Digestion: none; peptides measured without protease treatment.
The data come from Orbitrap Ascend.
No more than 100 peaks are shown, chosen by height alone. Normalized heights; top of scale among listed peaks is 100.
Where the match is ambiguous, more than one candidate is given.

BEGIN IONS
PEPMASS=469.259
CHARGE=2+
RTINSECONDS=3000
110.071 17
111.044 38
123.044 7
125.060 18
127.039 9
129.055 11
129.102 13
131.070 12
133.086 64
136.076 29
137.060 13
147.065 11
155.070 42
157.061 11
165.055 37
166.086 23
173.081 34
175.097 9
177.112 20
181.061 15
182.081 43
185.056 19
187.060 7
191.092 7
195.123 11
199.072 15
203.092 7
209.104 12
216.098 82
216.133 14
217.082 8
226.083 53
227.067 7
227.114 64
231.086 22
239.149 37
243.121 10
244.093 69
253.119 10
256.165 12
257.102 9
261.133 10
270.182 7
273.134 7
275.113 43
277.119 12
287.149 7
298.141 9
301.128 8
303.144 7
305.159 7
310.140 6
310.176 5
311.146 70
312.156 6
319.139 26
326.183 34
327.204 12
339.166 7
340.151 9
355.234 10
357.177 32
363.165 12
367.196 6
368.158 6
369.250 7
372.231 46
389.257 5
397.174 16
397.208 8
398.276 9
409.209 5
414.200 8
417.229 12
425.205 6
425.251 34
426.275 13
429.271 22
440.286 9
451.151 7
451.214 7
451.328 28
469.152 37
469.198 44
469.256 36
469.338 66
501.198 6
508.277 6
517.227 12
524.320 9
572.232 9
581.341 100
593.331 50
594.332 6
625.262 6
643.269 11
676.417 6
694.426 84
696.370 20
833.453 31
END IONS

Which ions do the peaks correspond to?
227.11	y2 +AH
326.18	y3 +V
425.25	y4 +V
524.32	y5 +V
581.34	y6 +G
694.43	y7 +L
244.09	b2 +NE
357.18	b3 +L
414.20	b4 +G
209.10	y2-H2O
226.08	b2-H2O
227.07	b2-NH3
339.17	b3-H2O
340.15	b3-NH3
397.17	b4-NH3
216.10	a2
469.26	precursor 2+
256.17	internal GVV
270.18	internal LGV
355.23	internal GVVV
369.25	internal LGVV
110.07	immonium H

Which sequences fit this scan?
1) NELGVVVAH [99%]

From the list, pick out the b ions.
b2, b3 and b4.

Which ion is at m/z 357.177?
m/z 357.177: b3, the first 3 residues (NEL), charge 1+.

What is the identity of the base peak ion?
At m/z 581.341 the ion is y6, which denotes the last 6 residues (GVVVAH), charge 1+.

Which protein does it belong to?
Exosome complex component CSL4 (EXOSC1, Q9Y3B2), residues 149 to 157.